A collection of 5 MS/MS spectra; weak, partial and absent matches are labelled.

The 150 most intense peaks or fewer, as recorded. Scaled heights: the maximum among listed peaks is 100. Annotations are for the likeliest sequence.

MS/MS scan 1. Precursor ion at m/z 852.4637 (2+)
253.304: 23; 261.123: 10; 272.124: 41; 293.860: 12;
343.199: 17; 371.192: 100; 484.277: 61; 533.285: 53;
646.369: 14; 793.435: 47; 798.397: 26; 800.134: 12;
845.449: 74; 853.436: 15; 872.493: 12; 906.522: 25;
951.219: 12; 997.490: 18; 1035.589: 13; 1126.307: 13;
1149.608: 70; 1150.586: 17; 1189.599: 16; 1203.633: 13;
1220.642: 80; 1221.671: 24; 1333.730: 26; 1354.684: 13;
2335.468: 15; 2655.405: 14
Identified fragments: y(4) (533.285); y(5) +I (646.369); y(6) +F (793.435); y(7) +L (906.522); y(9) +NE (1149.608); y(10) +A (1220.642); y(11) +L (1333.730); b(2) +[Carbamyl]-LD (272.124); b(3) +V (371.192); b(4) +L (484.277); b(7) +ANE (798.397); a(3) (343.199)
Match: [Carbamyl]-LDVLANELFINMLR 0.90
Explained intensity: 63%
Protein's organism: Nematostella vectensis

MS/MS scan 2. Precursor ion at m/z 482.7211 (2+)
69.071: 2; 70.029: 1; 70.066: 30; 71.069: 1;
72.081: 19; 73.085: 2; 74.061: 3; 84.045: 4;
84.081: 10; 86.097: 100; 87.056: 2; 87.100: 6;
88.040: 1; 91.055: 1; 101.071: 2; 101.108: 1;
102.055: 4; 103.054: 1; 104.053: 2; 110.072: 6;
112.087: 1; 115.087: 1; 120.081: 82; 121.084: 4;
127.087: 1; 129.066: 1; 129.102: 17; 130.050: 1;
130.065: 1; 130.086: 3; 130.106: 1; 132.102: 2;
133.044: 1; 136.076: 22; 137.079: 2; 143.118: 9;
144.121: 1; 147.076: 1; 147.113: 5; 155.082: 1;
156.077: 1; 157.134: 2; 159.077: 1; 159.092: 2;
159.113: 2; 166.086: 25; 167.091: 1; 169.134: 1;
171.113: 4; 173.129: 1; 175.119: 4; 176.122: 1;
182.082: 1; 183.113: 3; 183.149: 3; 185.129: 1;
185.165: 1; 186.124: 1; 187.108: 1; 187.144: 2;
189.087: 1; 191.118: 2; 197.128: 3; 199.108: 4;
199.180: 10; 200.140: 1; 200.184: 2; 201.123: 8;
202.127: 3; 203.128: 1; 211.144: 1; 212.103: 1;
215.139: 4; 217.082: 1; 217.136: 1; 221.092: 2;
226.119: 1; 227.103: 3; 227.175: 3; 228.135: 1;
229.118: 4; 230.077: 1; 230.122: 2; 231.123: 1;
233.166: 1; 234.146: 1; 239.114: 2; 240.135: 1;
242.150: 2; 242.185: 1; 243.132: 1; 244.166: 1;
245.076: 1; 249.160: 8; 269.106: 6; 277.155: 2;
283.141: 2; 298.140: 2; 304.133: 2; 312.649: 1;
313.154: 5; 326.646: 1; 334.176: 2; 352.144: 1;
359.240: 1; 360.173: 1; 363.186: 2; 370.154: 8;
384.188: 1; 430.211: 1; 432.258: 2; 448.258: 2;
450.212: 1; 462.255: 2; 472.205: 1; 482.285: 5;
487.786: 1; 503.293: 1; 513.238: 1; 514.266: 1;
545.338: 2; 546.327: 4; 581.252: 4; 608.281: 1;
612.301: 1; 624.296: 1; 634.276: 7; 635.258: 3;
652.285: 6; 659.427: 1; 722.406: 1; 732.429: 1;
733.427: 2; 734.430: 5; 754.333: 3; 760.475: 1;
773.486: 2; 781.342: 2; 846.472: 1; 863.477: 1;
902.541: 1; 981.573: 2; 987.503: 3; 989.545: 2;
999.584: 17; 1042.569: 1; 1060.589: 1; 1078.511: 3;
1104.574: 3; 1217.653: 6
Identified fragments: y(1) +F (166.086); y(2) +F (313.154); y(3) +A (384.188); b(2) +MH (269.106); b(3) +T (370.154); b(5) +PN (581.252); b(6) +A (652.285); b(6) 2+ (326.646); b(3)-H2O (352.144); b(6)-H2O (634.276); b(6)-NH3 (635.258); b(7)-H2O (781.342); int PNA (283.141); int PNAF (430.211); int HTPN (450.212); imm(P) (70.066); imm(T) (74.061); imm(N) (87.056); imm(M) (104.053); imm(H) (110.072); imm(F) (120.081); imm(P) iso1 (71.069); imm(F) iso1 (121.084); y(1) iso1 (167.091)
Match: MHTPNAFF 0.55; other 0.45

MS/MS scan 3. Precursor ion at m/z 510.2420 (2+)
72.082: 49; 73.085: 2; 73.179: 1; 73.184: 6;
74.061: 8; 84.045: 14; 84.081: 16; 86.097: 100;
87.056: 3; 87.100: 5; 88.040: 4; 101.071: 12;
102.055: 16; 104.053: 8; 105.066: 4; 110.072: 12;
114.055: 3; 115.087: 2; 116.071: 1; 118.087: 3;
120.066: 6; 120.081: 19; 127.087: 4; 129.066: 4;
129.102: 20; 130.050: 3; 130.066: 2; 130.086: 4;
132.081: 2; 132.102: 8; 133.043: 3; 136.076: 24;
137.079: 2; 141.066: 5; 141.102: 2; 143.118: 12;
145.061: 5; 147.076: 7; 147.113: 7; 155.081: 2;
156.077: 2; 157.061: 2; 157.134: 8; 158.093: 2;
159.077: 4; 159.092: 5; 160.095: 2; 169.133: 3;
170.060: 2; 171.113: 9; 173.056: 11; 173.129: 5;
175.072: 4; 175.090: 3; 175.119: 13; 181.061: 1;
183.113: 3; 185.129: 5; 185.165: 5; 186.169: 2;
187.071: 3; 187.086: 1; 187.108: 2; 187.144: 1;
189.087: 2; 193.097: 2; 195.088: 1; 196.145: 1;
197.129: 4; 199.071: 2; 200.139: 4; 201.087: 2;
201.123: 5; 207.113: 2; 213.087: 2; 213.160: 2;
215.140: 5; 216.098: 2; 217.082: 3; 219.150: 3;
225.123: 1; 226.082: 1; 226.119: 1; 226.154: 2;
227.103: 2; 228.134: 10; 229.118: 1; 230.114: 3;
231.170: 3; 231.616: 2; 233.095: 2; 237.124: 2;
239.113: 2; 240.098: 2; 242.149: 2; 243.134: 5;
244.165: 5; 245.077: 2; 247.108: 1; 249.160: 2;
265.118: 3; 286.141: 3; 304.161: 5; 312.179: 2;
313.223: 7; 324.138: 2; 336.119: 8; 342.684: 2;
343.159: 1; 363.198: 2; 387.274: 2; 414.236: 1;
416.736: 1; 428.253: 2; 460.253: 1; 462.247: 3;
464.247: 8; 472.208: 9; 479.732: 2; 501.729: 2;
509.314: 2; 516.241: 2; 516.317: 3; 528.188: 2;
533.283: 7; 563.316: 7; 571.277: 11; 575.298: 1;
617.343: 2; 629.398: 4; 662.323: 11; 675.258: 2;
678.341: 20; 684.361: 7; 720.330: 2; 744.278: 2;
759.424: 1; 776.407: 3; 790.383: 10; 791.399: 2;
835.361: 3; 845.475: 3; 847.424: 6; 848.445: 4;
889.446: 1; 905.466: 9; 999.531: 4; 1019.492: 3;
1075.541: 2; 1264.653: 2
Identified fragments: y(1) +R (175.119); y(2) +H (312.179); y(3) +C[Carbamidomethyl] (472.208); y(4) +V (571.277); y(4) 2+ (286.141); y(5) +L (684.361); y(5) 2+ (342.684); y(6) +Y (847.424); b(1) +[Carbamyl]-E (173.056); b(2) +Y (336.119); y(1)-NH3 (158.093); a(1) (145.061); p-NH3 2+ (501.729); imm(V) (72.082); imm(E-H2O) (84.045); imm(L/I) (86.097); imm(E) (102.055); imm(H) (110.072); imm(C(cam)) (133.043); imm(Y) (136.076); imm(V) iso1 (73.085); imm(L/I) iso1 (87.100); imm(Y) iso1 (137.079)
Match: [Carbamyl]-EYLVC[Carbamidomethyl]HR 0.70; other 0.30

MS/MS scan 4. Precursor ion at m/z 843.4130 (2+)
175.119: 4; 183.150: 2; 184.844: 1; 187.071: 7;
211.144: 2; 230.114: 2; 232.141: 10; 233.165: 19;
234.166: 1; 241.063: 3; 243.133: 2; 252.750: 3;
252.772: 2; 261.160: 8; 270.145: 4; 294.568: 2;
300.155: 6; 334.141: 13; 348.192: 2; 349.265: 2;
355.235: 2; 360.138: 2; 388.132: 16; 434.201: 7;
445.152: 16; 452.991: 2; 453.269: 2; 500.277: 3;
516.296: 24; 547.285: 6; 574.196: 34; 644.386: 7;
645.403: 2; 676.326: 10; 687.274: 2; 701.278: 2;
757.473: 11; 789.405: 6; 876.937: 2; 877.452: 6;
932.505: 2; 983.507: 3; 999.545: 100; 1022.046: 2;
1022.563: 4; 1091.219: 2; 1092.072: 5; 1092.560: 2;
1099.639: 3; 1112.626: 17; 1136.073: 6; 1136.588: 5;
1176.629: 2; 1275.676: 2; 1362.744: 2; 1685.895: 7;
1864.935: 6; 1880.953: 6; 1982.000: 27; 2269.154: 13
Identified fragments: y(1) +R (175.119); y(2) +G (232.141); y(4) +SD (434.201); y(5) +I (547.285); y(6) +E (676.326); y(7) +L (789.405); y(9) +PL (999.545); y(9) 2+ (500.277); y(10) +L (1112.626); b(2) +C[Pyro-carbamidomethyl]P (241.063); b(3) +F (388.132); b(4) +G (445.152); b(5) +E (574.196); b(6) +L (687.274); a(3) (360.138); int LP-CO (183.150); int GE (187.071); int LP (211.144); int EL (243.133); int GEL (300.155); int FGE (334.141); int ELPL (453.269)
Match: C[Pyro-carbamidomethyl]PFGELPLLEISDGR 0.75; other 0.25

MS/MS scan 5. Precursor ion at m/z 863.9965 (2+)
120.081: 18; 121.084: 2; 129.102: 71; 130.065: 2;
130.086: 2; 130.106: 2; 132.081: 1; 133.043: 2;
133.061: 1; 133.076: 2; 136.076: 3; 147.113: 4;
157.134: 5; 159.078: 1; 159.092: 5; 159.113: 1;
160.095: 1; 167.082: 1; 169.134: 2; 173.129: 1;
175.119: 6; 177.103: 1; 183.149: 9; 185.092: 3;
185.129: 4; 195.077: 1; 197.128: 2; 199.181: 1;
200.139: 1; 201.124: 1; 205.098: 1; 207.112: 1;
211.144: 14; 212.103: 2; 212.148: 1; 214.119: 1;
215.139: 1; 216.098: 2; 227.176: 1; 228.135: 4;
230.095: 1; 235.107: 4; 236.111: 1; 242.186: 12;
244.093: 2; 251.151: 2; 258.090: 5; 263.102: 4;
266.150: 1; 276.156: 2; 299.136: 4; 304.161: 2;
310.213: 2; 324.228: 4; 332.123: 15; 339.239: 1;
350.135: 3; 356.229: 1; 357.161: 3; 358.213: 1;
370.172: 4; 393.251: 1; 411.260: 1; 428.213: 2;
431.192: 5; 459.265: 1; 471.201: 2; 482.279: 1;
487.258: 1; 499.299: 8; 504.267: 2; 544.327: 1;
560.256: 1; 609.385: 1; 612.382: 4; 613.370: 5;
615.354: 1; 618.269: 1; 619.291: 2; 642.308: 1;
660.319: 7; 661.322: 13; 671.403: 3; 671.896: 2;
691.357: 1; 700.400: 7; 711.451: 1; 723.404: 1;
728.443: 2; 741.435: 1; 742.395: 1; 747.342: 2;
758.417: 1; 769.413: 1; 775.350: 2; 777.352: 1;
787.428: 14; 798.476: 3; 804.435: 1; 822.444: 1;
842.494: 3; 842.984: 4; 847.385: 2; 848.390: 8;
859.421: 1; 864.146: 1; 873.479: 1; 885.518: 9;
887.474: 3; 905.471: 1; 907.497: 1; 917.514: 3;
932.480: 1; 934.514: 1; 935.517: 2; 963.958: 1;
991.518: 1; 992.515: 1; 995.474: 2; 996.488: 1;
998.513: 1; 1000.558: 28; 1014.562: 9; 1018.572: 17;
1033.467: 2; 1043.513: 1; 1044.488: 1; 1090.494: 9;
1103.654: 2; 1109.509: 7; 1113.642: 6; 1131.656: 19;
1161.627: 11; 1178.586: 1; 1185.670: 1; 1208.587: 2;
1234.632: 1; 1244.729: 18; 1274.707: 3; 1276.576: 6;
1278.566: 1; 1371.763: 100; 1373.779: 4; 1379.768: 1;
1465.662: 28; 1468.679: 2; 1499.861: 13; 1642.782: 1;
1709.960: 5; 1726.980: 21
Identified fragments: y(1) +R (175.119); y(4) +PNL (499.299); y(5) +L (612.382); y(6) +V (711.451); y(7) +S (798.476); y(8) +S (885.518); y(9) +E (1014.562); y(10) +F (1161.627); y(11) +L (1274.707); y(12) +P (1371.763); y(13) +K (1499.861); b(2) +[Carbamyl]-AL (228.135); b(3) +K (356.229); y(4)-NH3 (482.279); y(13)-H2O 2+ (741.435); a(2) (200.139); p (1726.980); int VLP (310.213); int LKP (339.239); int PLF (358.213); int PLFE (487.258); int PLFESS (661.322); imm(F) (120.081); imm(F) iso1 (121.084)
Match: [Carbamyl]-ALKPLFESSVLPNLR 0.85; other 0.15
Explained intensity: 32%
Protein's organism: Nematostella vectensis

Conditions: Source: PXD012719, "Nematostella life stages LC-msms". The sample originates from Nematostella vectensis. The peptides result from digestion with trypsin. Acquisition instrument: Q Exactive. Note that fragments of known charge are reported as if singly charged.